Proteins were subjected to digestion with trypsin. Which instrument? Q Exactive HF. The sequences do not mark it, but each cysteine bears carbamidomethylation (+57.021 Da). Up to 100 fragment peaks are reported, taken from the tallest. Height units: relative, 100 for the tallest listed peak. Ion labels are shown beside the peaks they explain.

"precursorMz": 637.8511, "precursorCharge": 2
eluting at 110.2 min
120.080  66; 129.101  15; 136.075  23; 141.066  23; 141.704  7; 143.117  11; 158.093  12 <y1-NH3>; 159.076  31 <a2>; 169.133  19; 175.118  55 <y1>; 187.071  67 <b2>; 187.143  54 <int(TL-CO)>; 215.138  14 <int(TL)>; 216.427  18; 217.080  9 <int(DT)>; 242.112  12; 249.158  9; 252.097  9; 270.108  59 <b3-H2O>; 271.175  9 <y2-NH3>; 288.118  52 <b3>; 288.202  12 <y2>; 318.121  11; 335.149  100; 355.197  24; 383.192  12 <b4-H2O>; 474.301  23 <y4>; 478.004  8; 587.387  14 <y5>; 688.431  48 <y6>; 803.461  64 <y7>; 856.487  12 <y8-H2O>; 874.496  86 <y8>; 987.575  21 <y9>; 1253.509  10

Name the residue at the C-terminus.
The residue is arginine (R).

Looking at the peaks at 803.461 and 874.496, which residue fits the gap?
That is a gap of 71.035, so it matches alanine (A) (residue mass 71.037).

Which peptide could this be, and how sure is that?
{"GETLADTISVLR": "99%"}